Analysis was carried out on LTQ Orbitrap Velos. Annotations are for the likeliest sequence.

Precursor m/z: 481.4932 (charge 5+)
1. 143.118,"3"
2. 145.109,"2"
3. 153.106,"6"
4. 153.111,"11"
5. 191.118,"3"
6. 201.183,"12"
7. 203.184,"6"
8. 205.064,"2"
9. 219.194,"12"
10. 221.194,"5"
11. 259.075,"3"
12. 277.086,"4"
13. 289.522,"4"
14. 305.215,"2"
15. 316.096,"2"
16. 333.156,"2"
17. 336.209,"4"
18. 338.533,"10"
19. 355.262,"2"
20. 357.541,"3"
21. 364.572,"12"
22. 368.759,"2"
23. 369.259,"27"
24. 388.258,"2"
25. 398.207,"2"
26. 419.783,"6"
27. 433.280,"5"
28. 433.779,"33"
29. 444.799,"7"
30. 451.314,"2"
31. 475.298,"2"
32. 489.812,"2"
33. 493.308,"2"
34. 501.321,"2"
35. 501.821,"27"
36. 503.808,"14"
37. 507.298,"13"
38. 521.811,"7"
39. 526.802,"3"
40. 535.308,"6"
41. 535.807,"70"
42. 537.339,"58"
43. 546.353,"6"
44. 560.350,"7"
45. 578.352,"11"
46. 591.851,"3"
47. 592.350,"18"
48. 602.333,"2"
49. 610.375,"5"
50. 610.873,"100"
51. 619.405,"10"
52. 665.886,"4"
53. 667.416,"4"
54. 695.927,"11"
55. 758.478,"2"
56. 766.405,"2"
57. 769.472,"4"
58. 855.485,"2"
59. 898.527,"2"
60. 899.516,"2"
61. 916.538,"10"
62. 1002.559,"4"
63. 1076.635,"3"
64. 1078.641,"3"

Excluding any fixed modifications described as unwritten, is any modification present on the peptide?
Yes, the peptide is modified: an iTRAQ 8-plex tag on the N-terminus, an iTRAQ 8-plex tag on K1, oxidation on M3 and an iTRAQ 8-plex tag on K13.

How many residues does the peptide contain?
The peptide is 13 residues long.

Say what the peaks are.
y1 at 451.31 | y3 at 619.41 | y4²⁺ at 388.26 | y5²⁺ at 444.80 | y6²⁺ at 501.82 | y7²⁺ at 537.34 | y8²⁺ at 610.87 | y9²⁺ at 667.42 | y10²⁺ at 695.93 | b1²⁺ at 369.26 | b2²⁺ at 433.78 | b3²⁺ at 507.30 | b4²⁺ at 535.81 | b5²⁺ at 592.35 | b6²⁺ at 665.89 | y4-NH3 at 758.48 | y6-NH3²⁺ at 493.31 | b4-H2O²⁺ at 526.80 | internal M(ox)G at 205.06 | internal EM(ox)-H2O at 259.08 | internal EM(ox) at 277.09 | internal FAN at 333.16 | intact tag at 305.22

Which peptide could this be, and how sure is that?
(itraq8)-K(itraq8)EM(ox)GLFANLRPAK(itraq8) [almost certain, 99%]

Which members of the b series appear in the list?
b1, b2, b3, b4, b5 and b6.

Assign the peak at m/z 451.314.
At m/z 451.314: y1, corresponding to the last residue (K), charge 1+.